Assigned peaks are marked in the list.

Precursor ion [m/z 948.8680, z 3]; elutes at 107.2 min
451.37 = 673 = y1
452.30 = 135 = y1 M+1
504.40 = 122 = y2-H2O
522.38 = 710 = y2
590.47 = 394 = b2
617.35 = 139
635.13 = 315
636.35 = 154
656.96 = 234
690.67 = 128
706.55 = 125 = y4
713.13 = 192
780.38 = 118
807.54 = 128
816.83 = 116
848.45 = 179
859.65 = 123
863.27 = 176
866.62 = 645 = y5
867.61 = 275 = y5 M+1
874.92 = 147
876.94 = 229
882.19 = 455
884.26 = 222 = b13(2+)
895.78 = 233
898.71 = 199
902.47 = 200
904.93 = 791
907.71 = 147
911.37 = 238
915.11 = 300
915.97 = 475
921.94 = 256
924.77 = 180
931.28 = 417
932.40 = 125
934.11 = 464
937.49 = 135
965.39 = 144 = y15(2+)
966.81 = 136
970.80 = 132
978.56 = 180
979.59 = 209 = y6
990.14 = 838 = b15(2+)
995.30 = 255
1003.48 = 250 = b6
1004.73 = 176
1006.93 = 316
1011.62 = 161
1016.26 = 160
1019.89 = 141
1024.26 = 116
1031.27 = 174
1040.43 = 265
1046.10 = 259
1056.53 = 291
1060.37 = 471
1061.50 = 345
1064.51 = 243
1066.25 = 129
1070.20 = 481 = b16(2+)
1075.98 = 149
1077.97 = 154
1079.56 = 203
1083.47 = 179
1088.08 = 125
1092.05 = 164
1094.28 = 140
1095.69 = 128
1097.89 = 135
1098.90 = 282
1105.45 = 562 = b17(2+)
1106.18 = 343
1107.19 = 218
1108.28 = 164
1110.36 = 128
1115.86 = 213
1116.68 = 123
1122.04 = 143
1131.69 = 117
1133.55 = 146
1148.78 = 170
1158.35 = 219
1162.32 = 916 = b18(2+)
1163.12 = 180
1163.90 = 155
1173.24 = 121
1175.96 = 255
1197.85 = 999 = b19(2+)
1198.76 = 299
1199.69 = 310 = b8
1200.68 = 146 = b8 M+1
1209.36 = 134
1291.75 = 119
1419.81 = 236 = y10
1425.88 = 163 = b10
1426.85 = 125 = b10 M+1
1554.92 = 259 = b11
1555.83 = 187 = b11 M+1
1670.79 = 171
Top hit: (tmtpro)-WVDPNSPVLLEDPVLC(cam)ALAK(tmtpro)
Match confidence: very high
Could also be: none
Mods: a TMTpro tag on the N-terminus, carbamidomethylation on C16 and a TMTpro tag on K20
Error: +2.4 ppm
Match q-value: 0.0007
Measured neutral mass: 2843.582 Da

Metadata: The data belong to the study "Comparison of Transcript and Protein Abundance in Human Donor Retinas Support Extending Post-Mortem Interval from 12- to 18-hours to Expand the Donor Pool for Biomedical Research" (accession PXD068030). The sample derives from Homo sapiens. Experimental condition: material: retina (macular punch inferior to fovea); mixed in multiplex: post-mortem interval 12 h and 18 h, 7 donors; fraction: high pH fraction 90% acetonitrile. The proteins had been digested by trypsin. MS/MS on Orbitrap Eclipse, fragmentation by CID. Low-resolution MS/MS; allow 0.5 m/z on fragment masses.